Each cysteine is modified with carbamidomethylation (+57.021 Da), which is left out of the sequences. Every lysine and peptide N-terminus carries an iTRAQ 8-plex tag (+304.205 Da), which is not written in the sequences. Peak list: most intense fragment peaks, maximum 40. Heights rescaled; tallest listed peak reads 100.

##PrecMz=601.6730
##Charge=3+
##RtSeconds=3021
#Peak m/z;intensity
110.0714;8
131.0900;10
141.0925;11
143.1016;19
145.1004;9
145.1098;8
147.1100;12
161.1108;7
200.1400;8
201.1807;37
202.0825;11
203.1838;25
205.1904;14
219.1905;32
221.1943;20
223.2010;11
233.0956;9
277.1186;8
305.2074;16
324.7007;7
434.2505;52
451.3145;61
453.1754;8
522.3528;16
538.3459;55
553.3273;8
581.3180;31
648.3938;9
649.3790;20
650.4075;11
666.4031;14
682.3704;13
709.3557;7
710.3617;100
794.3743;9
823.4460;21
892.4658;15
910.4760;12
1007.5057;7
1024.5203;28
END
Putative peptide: EFEISNLQSK
Match confidence: uncertain, 50%
Lower-ranked matches: EFELSNLQSK (uncertain, 50%)
Mass alone cannot separate the I and L versions.
Peaks accounted for, taking the likeliest candidate: int. SN (202.0825) | int. FE (277.1186) | cleaved tag (305.2074) | y3-H2O²⁺ (324.7007) | b1 (434.2505) | y1 (451.3145) | y2 (538.3459) | a2 (553.3273) | b2 (581.3180) | y3-H2O (648.3938) | y3-NH3 (649.3790) | y3 (666.4031) | a3 (682.3704) | b3 (710.3617) | b4 (823.4460) | b5-H2O (892.4658) | b5 (910.4760) | b6 (1024.5203)

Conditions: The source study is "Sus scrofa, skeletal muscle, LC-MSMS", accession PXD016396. The analysed material came from Sus scrofa domesticus. Sample conditions: run type: fraction series; strain: Duroc x Landrace x Large White crossbred; material: longissimus dorsi skeletal muscle; multiplexed diets: control (1.31% lysine), lysine deficiency (0.83% lysine), lysine rescue, pooled reference; fraction: 12. The digestion used trypsin. The instrument was Orbitrap Fusion, and the fragmentation method was HCD.